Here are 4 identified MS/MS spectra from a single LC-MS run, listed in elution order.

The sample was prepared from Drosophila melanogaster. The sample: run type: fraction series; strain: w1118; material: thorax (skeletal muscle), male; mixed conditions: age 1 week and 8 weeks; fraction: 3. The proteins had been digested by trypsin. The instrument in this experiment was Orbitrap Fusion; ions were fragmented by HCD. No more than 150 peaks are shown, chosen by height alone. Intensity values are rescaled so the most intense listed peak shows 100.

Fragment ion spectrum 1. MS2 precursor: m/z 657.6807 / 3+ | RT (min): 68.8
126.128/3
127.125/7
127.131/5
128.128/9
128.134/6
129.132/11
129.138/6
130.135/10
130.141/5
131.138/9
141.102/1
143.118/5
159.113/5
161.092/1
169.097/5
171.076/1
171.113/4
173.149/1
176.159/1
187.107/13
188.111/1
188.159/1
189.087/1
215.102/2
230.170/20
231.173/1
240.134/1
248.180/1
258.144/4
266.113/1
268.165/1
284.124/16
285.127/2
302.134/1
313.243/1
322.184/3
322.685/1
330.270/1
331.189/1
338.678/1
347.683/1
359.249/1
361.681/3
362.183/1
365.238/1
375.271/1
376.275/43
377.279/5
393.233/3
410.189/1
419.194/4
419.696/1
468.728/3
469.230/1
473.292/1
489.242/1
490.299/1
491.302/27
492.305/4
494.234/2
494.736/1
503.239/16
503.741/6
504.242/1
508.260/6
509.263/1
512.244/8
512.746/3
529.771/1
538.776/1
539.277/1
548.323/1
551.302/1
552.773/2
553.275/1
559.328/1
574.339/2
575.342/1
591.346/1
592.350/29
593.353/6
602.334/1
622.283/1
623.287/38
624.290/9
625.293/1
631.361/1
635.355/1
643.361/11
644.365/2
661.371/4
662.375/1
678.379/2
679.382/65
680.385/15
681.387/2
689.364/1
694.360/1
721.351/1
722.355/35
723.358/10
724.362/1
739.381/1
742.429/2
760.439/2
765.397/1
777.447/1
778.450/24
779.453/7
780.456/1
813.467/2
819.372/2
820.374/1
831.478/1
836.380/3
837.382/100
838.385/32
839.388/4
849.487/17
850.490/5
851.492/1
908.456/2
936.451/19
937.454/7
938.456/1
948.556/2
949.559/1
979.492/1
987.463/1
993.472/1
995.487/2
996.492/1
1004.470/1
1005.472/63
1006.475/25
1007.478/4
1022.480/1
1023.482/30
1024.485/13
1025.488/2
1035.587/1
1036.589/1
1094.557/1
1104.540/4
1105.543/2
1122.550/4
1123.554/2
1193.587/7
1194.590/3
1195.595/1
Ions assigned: 126.128 [tag reporter]; 127.125 [tag reporter]; 127.131 [tag reporter]; 128.128 [tag reporter]; 128.134 [tag reporter]; 129.132 [tag reporter]; 129.138 [tag reporter]; 130.135 [tag reporter]; 130.141 [tag reporter]; 131.138 [tag reporter]; 143.118 [int(VA-CO)]; 159.113 [int(VS-CO)]; 161.092 [int(ST-CO)]; 169.097 [int(VS-H2O)]; 171.076 [int(ST-H2O)]; 171.113 [int(VA)]; 187.107 [int(VS)]; 188.111 [int(VS) isotope]; 189.087 [int(ST)]; 215.102 [int(DV)]; 230.170 [cleaved tag]; 231.173 [cleaved tag isotope]; 240.134 [int(SVA-H2O)]; 258.144 [int(SVA)]; 284.124 [int(DVS-H2O)]; 285.127 [int(DVS-H2O) isotope]; 302.134 [int(DVS)]; 331.189 [y4-H2O^2]; 359.249 [y1-NH3]; 365.238 [a1]; 376.275 [y1]; 377.279 [y1 isotope]; 393.233 [b1]; 473.292 [y2-H2O]; 491.302 [y2]; 492.305 [y2 isotope]; 508.260 [b2]; 509.263 [b2 isotope]; 574.339 [y3-H2O]; 575.342 [y3-H2O isotope]; 592.350 [y3]; 593.353 [y3 isotope]; 623.287 [b3]; 624.290 [b3 isotope]; 625.293 [b3 2nd isotope]; 661.371 [y4-H2O]; 662.375 [y4-H2O isotope]; 679.382 [y4]; 680.385 [y4 isotope]; 681.387 [y4 2nd isotope]; 694.360 [a4]; 722.355 [b4]; 723.358 [b4 isotope]; 724.362 [b4 2nd isotope]; 760.439 [y5-H2O]; 778.450 [y5]; 779.453 [y5 isotope]; 780.456 [y5 2nd isotope]; 819.372 [b5-H2O]; 820.374 [b5-H2O isotope]; 831.478 [y6-H2O]; 837.382 [b5]; 838.385 [b5 isotope]; 839.388 [b5 2nd isotope]; 849.487 [y6]; 850.490 [y6 isotope]; 851.492 [y6 2nd isotope]; 908.456 [a6]; 936.451 [b6]; 937.454 [b6 isotope]; 938.456 [b6 2nd isotope]; 948.556 [y7]; 949.559 [y7 isotope]; 995.487 [a7]; 996.492 [a7 isotope]; 1005.472 [b7-H2O]; 1006.475 [b7-H2O isotope]; 1007.478 [b7-H2O 2nd isotope]; 1023.482 [b7]; 1024.485 [b7 isotope]; 1025.488 [b7 2nd isotope]; 1035.587 [y8]; 1036.589 [y8 isotope]; 1094.557 [a8]; 1104.540 [b8-H2O]; 1105.543 [b8-H2O isotope]; 1122.550 [b8]; 1123.554 [b8 isotope]; 1193.587 [b9]; 1194.590 [b9 isotope]; 1195.595 [b9 2nd isotope]
Plausible peptides:
  [TMT6plex]-YDDVDVSVAVSTDK[TMT6plex] - 99%
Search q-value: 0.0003

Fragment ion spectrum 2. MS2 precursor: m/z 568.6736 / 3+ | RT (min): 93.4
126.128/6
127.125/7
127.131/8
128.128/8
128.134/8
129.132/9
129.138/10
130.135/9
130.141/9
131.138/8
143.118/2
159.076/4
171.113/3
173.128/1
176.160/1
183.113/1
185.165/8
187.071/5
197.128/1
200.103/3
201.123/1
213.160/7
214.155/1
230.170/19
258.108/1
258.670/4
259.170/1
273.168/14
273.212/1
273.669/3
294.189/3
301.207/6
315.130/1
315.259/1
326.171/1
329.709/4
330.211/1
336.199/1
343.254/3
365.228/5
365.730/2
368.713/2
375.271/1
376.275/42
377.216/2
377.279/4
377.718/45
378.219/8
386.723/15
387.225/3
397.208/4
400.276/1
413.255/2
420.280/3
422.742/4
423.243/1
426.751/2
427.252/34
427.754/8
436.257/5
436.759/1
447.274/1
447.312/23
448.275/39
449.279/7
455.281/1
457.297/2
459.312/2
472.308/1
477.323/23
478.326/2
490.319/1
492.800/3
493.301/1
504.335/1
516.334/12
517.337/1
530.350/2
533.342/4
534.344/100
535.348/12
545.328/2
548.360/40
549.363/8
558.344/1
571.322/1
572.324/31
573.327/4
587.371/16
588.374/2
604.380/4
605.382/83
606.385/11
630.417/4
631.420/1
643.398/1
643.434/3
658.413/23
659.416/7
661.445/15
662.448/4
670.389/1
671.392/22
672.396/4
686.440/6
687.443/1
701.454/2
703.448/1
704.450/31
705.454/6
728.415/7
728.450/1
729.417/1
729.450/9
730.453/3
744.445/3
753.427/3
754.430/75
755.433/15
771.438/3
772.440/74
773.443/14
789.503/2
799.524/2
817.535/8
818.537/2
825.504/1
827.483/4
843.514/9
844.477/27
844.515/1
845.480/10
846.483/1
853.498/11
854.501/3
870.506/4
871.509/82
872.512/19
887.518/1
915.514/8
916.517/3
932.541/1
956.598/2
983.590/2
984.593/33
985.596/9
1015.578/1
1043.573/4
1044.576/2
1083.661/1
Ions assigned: 126.128 [tag reporter]; 127.125 [tag reporter]; 127.131 [tag reporter]; 128.128 [tag reporter]; 128.134 [tag reporter]; 129.132 [tag reporter]; 129.138 [tag reporter]; 130.135 [tag reporter]; 130.141 [tag reporter]; 131.138 [tag reporter]; 230.170 [cleaved tag]; 258.108 [int(ADA)]; 273.212 [a1]; 301.207 [b1]; 315.130 [int(DAQ)]; 376.275 [y1]; 377.279 [y1 isotope]; 397.208 [int(PLAD)]; 420.280 [a2]; 447.312 [y2]; 448.275 [b2]; 449.279 [b2 isotope]; 530.350 [y3-H2O]; 545.328 [b3]; 548.360 [y3]; 549.363 [y3 isotope]; 630.417 [a4]; 631.420 [a4 isotope]; 643.434 [y4-H2O]; 658.413 [b4]; 659.416 [b4 isotope]; 661.445 [y4]; 662.448 [y4 isotope]; 701.454 [a5]; 729.450 [b5]; 730.453 [b5 isotope]; 789.503 [y5]; 843.514 [y6-NH3]; 844.477 [b6]; 844.515 [y6-NH3 isotope]; 845.480 [b6 isotope]; 846.483 [b6 2nd isotope]; 887.518 [a7]; 915.514 [b7]; 916.517 [b7 isotope]; 1015.578 [a8]; 1043.573 [b8]; 1044.576 [b8 isotope]
Plausible peptides:
  [TMT6plex]-AFPLADAQLTAK[TMT6plex] - 99%
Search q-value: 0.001

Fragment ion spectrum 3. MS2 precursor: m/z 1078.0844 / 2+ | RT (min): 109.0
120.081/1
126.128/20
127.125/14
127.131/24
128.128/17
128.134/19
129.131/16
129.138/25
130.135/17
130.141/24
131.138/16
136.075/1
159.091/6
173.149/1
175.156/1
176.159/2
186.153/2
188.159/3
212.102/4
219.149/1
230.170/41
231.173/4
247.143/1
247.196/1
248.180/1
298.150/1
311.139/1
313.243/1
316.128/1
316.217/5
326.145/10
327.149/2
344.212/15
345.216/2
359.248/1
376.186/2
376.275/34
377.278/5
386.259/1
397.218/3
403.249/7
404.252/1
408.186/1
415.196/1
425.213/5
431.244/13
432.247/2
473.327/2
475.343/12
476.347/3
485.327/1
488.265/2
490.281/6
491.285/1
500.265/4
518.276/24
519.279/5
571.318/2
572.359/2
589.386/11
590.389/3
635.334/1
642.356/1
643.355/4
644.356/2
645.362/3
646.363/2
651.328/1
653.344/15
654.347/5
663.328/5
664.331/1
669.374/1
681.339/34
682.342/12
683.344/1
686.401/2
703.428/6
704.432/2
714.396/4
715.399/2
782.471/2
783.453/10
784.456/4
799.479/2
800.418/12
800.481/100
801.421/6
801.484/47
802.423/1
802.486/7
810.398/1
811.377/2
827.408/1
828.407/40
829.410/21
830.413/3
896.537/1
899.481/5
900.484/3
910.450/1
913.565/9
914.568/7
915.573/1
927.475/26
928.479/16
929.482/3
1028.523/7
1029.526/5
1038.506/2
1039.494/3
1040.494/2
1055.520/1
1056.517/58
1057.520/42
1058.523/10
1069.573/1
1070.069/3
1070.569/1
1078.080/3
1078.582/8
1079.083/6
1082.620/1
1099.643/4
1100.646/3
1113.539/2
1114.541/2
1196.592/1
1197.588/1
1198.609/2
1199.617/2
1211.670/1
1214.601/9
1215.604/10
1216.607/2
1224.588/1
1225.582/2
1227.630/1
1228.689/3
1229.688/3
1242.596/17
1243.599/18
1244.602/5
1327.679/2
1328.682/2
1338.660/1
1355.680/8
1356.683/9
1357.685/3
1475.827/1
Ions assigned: 120.081 [imm. F]; 126.128 [tag reporter]; 127.125 [tag reporter]; 127.131 [tag reporter]; 128.128 [tag reporter]; 128.134 [tag reporter]; 129.131 [tag reporter]; 129.138 [tag reporter]; 130.135 [tag reporter]; 130.141 [tag reporter]; 131.138 [tag reporter]; 136.075 [imm. Y]; 159.091 [imm. W]; 212.102 [int(PN)]; 219.149 [int(FV-CO)]; 230.170 [cleaved tag]; 231.173 [cleaved tag isotope]; 247.143 [int(FV)]; 311.139 [int(YF)]; 316.128 [int(EW)]; 316.217 [a1]; 326.145 [int(PNN)]; 327.149 [int(PNN) isotope]; 344.212 [b1]; 345.216 [b1 isotope]; 359.248 [y1-NH3]; 376.186 [int(FVE)]; 376.275 [y1]; 377.278 [y1 isotope]; 403.249 [a2]; 404.252 [a2 isotope]; 415.196 [int(VEW)]; 425.213 [int(PNNV)]; 431.244 [b2]; 432.247 [b2 isotope]; 475.343 [y2]; 476.347 [y2 isotope]; 490.281 [a3]; 491.285 [a3 isotope]; 500.265 [b3-H2O]; 518.276 [b3]; 519.279 [b3 isotope]; 572.359 [y3-NH3]; 589.386 [y3]; 590.389 [y3 isotope]; 653.344 [a4]; 654.347 [a4 isotope]; 663.328 [b4-H2O]; 664.331 [b4-H2O isotope]; 681.339 [b4]; 682.342 [b4 isotope]; 683.344 [b4 2nd isotope]; 686.401 [y4-NH3]; 703.428 [y4]; 704.432 [y4 isotope]; 783.453 [y5-NH3]; 784.456 [y5-NH3 isotope]; 800.481 [y5]; 801.484 [y5 isotope]; 802.486 [y5 2nd isotope]; 810.398 [b5-H2O]; 811.377 [b5-NH3]; 828.407 [b5]; 829.410 [b5 isotope]; 830.413 [b5 2nd isotope]; 896.537 [y6-NH3]; 899.481 [a6]; 900.484 [a6 isotope]; 910.450 [b6-NH3]; 913.565 [y6]; 914.568 [y6 isotope]; 915.573 [y6 2nd isotope]; 927.475 [b6]; 928.479 [b6 isotope]; 929.482 [b6 2nd isotope]; 1028.523 [a7]; 1029.526 [a7 isotope]; 1038.506 [b7-H2O]; 1039.494 [b7-NH3]; 1040.494 [b7-NH3 isotope]; 1056.517 [b7]; 1057.520 [b7 isotope]; 1058.523 [b7 2nd isotope]; 1069.573 [precursor-NH3^2]; 1070.069 [precursor-NH3^2 isotope]; 1070.569 [precursor-NH3^2 2nd isotope]; 1078.080 [precursor^2]; 1082.620 [y7-NH3]; 1099.643 [y7]; 1100.646 [y7 isotope]; 1211.670 [y8-NH3]; 1214.601 [a8]; 1215.604 [a8 isotope]; 1216.607 [a8 2nd isotope]; 1224.588 [b8-H2O]; 1225.582 [b8-H2O isotope]; 1228.689 [y8]; 1229.688 [y8 isotope]; 1242.596 [b8]; 1243.599 [b8 isotope]; 1244.602 [b8 2nd isotope]; 1327.679 [a9]; 1328.682 [a9 isotope]; 1338.660 [b9-NH3]; 1355.680 [b9]; 1356.683 [b9 isotope]; 1357.685 [b9 2nd isotope]
Plausible peptides:
  [TMT6plex]-NSSYFVEWIPNNVK[TMT6plex] - 99%
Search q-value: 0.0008

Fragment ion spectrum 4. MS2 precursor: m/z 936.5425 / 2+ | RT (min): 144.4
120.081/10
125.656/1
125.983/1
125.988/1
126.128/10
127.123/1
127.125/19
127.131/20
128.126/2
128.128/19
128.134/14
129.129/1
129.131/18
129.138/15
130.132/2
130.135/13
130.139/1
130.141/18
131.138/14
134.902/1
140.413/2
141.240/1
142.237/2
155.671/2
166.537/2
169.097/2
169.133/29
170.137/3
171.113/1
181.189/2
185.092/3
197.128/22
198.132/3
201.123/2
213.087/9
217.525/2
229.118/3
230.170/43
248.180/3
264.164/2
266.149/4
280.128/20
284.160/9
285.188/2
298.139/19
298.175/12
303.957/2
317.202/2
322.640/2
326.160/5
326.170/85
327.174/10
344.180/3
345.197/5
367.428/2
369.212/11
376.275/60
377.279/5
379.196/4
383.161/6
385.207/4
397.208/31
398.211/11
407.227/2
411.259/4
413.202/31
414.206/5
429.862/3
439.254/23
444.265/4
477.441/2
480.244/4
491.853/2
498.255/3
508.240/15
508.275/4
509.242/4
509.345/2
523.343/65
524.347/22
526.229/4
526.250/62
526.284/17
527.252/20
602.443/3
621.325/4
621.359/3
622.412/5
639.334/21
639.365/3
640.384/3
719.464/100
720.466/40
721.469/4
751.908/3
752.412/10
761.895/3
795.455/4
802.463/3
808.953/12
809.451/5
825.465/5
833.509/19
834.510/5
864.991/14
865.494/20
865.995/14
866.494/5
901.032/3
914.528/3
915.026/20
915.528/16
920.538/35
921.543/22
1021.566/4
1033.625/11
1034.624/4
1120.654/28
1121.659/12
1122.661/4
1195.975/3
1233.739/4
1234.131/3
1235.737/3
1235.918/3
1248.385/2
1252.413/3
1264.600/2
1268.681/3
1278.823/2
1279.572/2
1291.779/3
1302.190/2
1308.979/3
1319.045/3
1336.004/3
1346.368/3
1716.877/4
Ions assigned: 120.081 [imm. F]; 126.128 [tag reporter]; 127.123 [tag reporter]; 127.125 [tag reporter]; 127.131 [tag reporter]; 128.126 [tag reporter]; 128.128 [tag reporter]; 128.134 [tag reporter]; 129.129 [tag reporter]; 129.131 [tag reporter]; 129.138 [tag reporter]; 130.132 [tag reporter]; 130.135 [tag reporter]; 130.139 [tag reporter]; 130.141 [tag reporter]; 131.138 [tag reporter]; 169.133 [int(PV-CO)]; 170.137 [int(PV-CO) isotope]; 185.092 [int(SP)]; 197.128 [int(PV)]; 198.132 [int(PV) isotope]; 201.123 [int(LS)]; 229.118 [int(VE)]; 230.170 [cleaved tag]; 266.149 [int(SPV-H2O)]; 280.128 [b3-H2O]; 284.160 [int(SPV)]; 298.139 [b3]; 326.170 [int(PVE)]; 327.174 [int(PVE) isotope]; 369.212 [a4]; 376.275 [y1]; 377.279 [y1 isotope]; 379.196 [b4-H2O]; 397.208 [b4]; 398.211 [b4 isotope]; 413.202 [int(SPVE)]; 414.206 [int(SPVE) isotope]; 439.254 [int(PVEL)]; 498.255 [a5]; 508.240 [b5-H2O]; 509.242 [b5-H2O isotope]; 523.343 [y2]; 524.347 [y2 isotope]; 526.250 [b5]; 527.252 [b5 isotope]; 621.325 [b6-H2O]; 622.412 [y3]; 639.334 [b6]; 719.464 [y4]; 720.466 [y4 isotope]; 721.469 [y4 2nd isotope]; 752.412 [b7]; 833.509 [y5]; 834.510 [y5 isotope]; 920.538 [y6]; 921.543 [y6 isotope]; 1033.625 [y7]; 1034.624 [y7 isotope]; 1120.654 [y8]; 1121.659 [y8 isotope]; 1122.661 [y8 2nd isotope]; 1233.739 [y9]
Plausible peptides:
  [Acetyl]-ASPVELLSLSNPVFK[TMT6plex] - 90%
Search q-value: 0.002